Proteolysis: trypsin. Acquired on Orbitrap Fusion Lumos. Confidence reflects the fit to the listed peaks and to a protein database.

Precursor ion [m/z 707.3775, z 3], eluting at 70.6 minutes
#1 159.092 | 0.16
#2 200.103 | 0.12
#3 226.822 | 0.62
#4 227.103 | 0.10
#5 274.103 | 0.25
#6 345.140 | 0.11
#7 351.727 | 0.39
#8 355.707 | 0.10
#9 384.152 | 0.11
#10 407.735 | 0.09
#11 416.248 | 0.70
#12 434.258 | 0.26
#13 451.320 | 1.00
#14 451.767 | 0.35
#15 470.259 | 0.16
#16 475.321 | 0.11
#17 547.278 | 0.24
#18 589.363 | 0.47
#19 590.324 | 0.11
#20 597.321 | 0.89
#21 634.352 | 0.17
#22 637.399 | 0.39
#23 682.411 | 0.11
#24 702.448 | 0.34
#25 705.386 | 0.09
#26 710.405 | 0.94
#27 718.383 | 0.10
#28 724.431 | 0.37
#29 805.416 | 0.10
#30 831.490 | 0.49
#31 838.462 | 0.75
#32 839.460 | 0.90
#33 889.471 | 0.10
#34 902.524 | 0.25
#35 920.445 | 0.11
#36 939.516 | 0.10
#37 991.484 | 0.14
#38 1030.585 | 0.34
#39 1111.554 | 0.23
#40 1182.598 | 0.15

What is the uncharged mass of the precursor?
It is 2119.111 Da, since (m/z − 1.00728) × 3 gives that value.

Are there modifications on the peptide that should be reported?
Yes, it bears a TMTpro tag on the N-terminus and a TMTpro tag on K13.

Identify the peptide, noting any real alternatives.
#1 [TMTpro]-EYLQTGDAVDSWK[TMTpro], 99%

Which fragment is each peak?
159.092 imm. W, 274.103 TGD internal, 345.140 TGDA internal, 434.258 b1, 451.320 y1, 597.321 b2, 637.399 y2, 682.411 a3, 710.405 b3, 724.431 y3, 838.462 b4, 839.460 y4, 939.516 b5, 1111.554 b7, 1182.598 b8

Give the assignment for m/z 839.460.
That peak, m/z 839.460, is y4: the last 4 residues (DSWK), charge 1+.